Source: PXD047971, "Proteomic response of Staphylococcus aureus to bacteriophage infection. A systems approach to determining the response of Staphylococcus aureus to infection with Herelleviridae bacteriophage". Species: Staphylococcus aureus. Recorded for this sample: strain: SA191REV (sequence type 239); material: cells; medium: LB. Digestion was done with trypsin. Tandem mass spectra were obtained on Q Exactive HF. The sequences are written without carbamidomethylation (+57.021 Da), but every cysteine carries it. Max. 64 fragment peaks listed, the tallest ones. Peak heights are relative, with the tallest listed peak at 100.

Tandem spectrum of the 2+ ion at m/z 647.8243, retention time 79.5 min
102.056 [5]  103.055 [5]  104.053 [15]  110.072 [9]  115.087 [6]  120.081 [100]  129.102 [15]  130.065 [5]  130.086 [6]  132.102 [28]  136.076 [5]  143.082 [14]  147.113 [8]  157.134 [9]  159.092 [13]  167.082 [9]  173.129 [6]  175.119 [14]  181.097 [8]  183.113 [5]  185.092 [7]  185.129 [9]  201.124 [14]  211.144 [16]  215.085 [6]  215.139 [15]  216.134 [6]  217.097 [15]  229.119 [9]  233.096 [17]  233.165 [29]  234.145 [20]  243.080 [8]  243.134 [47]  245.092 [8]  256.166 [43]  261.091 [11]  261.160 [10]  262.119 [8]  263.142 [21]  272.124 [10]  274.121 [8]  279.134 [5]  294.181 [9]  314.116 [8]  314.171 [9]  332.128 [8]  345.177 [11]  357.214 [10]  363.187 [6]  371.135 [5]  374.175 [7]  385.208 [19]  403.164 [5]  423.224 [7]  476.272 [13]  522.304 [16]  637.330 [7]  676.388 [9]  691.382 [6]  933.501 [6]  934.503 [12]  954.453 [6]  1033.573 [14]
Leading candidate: FNGNWSILESK
Match probability: 0.99
Formula: C59H87N15O18 | Calculated monoisotopic mass: 1293.6354 Da | Intensity explained: 29% | Observed mass: 1293.634 Da | Residues the ladder does not order: F1-N2, G3-W5, S6-I7
Peak assignments: 120.08: imm. F, 234.15: y2, 129.10: y1-H2O, 159.09: imm. W, 476.27: y4, 345.18: y3-H2O, 676.39: y6, 147.11: y1, 245.09: b2-NH3, 262.12: b2, 423.22: y7-NH3++, 130.09: y1-NH3, 363.19: y3, 216.13: y2-H2O, 102.06: imm. E